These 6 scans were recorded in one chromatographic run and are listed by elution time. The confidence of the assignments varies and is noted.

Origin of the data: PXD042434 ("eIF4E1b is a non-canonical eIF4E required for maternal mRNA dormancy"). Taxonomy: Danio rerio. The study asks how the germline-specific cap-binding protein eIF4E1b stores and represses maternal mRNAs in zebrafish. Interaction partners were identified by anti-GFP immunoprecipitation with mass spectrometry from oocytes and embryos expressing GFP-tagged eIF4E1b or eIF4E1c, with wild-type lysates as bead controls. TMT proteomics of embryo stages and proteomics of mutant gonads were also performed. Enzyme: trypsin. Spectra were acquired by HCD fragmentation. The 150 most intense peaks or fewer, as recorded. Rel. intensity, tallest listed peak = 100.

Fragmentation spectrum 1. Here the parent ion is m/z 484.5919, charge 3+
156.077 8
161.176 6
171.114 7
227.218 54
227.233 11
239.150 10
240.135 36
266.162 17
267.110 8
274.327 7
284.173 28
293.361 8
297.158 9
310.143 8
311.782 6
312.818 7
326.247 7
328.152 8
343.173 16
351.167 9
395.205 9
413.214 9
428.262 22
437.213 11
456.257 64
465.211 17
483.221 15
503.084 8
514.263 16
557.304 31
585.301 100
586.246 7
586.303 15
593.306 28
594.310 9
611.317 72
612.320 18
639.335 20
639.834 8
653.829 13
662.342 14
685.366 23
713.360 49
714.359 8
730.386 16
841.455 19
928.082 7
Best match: RDALEQKPTEHK
Certainty: very high, 99%
Other contenders: none close
Formula: C61H102N20O21
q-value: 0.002
Labelled peaks: 266.162 y2-H2O, 267.110 internal-EH, 284.173 y2, 297.158 y5-H2O^2+, 310.143 internal-PTE-H2O, 328.152 internal-PTE, 343.173 b3, 395.205 y3-H2O, 413.214 y3, 428.262 a4, 456.257 b4, 465.211 internal-PTEH, 514.263 y4, 557.304 a5, 585.301 b5, 586.303 b5 13C, 593.306 y5-H2O, 594.310 y5-H2O 13C, 611.317 y5, 612.320 y5 13C, 639.335 y11-H2O^2+, 639.834 y11-H2O^2+ 13C, 685.366 a6, 713.360 b6, 714.359 b6 13C, 841.455 b7

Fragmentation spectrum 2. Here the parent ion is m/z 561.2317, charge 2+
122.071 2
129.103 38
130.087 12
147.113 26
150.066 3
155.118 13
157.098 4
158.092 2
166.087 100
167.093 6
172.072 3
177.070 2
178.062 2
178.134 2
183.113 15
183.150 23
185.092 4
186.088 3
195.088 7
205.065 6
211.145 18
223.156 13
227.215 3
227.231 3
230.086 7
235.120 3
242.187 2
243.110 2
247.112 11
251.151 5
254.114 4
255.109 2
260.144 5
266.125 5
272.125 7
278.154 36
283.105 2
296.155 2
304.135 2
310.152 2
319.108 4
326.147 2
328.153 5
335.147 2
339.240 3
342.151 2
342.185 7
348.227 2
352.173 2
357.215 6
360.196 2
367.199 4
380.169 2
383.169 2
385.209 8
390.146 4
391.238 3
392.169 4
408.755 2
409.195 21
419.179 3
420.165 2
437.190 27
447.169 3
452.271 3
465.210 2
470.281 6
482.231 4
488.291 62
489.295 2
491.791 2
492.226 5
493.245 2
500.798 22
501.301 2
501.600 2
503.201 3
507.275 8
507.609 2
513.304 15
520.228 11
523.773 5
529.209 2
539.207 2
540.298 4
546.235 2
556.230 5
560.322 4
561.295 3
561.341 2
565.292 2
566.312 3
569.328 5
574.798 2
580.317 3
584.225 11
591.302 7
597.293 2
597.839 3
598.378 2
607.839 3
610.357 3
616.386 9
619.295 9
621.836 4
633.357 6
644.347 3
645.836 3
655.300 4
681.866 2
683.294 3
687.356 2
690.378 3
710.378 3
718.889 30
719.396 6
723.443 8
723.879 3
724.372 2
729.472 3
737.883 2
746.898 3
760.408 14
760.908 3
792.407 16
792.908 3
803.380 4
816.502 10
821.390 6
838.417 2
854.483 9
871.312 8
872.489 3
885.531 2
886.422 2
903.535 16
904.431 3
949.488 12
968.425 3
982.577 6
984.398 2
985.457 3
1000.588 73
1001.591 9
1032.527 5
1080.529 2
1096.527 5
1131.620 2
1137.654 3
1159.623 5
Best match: HIGGC[+45.9877]DNTMK
Certainty: low, 55%
Other contenders: something unlisted (low, 45%)
Labelled peaks: 129.103 y1-H2O, 130.087 y1-NH3, 147.113 y1, 223.156 a2, 251.151 b2, 260.144 y2-H2O, 278.154 y2, 493.245 y4, 871.312 y8, 984.398 y9
Probably mixed in: VM[Oxidation]GNAGHPSSLKPIMK [z=3] - 247.112 b2, 304.135 b3, 391.238 y3, 488.291 y4, 546.235 b6, 616.386 y5, 683.294 b7, 729.472 y6, 816.502 y7, 903.535 y8, 1000.588 y9, 1137.654 y10

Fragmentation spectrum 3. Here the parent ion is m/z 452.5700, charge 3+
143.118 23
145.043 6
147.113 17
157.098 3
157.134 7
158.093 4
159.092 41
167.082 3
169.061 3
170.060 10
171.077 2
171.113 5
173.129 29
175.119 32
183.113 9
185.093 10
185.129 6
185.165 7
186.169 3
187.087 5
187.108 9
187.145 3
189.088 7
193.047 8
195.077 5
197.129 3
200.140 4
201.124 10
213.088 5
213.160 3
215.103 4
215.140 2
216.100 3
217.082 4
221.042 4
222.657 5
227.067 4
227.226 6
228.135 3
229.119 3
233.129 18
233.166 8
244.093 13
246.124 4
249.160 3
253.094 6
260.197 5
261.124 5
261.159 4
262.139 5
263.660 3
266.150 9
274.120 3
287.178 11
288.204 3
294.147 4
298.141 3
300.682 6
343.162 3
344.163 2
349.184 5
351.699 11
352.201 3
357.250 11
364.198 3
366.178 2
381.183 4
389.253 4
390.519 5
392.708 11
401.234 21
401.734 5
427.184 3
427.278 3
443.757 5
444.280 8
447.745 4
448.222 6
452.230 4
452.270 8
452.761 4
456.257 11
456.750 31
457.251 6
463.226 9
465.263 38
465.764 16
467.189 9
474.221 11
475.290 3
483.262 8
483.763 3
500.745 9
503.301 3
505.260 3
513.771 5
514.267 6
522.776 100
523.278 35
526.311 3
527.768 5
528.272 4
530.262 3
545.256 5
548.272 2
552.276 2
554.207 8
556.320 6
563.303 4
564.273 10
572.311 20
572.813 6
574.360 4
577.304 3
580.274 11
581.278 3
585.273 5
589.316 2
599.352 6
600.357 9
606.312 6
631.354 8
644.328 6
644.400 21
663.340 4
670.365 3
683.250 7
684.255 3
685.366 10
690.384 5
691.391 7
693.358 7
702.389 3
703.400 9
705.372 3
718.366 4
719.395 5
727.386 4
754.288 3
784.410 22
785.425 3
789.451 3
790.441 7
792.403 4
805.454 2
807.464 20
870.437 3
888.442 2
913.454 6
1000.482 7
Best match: DVDHIIVTNSSR
Certainty: high, 90%
Other contenders: none close
Formula: C56H94N18O21
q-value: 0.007
Labelled peaks: 158.093 y1-NH3, 175.119 y1, 187.108 a2, 215.103 b2, 349.184 y3, 463.226 y4, 467.189 b4, 552.276 a5, 564.273 y5, 580.274 b5, 581.278 b5 13C, 663.340 y6, 693.358 b6
Probably mixed in: GLWSEGGGSHTIR [z=3] - 171.113 b2, 288.204 y2, 389.253 y3, 526.311 y4, 670.365 y6, 727.386 y7, 784.410 y8, 913.454 y9, 1000.482 y10

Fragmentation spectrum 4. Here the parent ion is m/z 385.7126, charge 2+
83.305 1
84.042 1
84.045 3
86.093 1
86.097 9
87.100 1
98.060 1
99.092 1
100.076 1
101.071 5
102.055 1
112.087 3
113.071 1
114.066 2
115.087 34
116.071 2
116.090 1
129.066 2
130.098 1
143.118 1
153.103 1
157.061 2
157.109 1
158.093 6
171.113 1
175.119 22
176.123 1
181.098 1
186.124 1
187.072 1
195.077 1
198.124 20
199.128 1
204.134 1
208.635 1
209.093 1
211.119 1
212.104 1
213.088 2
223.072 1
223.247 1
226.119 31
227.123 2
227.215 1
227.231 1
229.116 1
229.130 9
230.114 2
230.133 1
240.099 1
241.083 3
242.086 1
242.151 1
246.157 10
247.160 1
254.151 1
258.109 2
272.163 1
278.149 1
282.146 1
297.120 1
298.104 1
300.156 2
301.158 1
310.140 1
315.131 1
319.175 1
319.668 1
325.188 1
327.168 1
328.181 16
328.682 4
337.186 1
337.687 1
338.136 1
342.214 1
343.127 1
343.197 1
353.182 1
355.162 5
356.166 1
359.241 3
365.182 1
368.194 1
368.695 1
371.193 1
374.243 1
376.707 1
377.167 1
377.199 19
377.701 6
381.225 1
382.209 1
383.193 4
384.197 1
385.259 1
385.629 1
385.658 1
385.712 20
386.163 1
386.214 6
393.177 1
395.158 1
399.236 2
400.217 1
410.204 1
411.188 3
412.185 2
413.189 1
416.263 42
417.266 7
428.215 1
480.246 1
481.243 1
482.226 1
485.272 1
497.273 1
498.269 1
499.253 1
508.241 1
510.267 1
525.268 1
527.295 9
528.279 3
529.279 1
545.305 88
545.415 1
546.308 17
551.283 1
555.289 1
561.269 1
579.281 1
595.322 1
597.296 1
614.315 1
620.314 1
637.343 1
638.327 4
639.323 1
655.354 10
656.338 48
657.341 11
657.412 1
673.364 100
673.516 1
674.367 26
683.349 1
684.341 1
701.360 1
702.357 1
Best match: AEGPGIAR
Certainty: moderate, 70%
Other contenders: something unlisted (very low, 30%)
Labelled peaks: 84.045 imm E-H2O, 86.097 imm L/I, 87.100 imm L/I 13C, 102.055 imm E, 112.087 imm R-NH3, 157.109 y1-H2O, 158.093 y1-NH3, 175.119 y1, 176.123 y1 13C, 208.635 y4^2+, 212.104 internal-GPG, 229.130 y2-NH3, 230.114 a3, 230.133 y2-NH3 13C, 240.099 b3-H2O, 242.151 internal-GIA, 246.157 y2, 247.160 y2 13C, 258.109 b3, 325.188 internal-GPGI, 327.168 a4, 342.214 y3-NH3, 355.162 b4, 356.166 b4 13C, 359.241 y3, 376.707 precursor-H2O^2+, 377.199 precursor-NH3^2+, 377.701 precursor-NH3^2+ 13C, 385.712 precursor^2+, 386.214 precursor^2+ 13C, 399.236 y4-NH3, 412.185 b5, 413.189 b5 13C, 416.263 y4, 417.266 y4 13C, 497.273 a6, 525.268 b6

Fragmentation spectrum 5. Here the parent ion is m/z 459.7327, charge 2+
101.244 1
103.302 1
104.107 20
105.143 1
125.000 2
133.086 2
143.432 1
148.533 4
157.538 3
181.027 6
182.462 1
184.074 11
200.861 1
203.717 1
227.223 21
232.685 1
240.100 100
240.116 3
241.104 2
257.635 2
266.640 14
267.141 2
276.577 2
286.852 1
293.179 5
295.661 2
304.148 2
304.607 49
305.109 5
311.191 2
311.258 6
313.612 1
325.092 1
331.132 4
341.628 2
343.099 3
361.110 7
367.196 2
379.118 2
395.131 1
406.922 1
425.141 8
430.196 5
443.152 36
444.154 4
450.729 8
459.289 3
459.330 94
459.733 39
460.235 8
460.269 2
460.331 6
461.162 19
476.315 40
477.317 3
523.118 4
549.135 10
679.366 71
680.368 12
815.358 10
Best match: none found

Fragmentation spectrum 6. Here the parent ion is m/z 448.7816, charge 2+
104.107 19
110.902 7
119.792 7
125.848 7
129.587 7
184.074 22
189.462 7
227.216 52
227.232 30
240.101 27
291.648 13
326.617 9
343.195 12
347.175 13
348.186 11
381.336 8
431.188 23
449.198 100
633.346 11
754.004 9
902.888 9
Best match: unassigned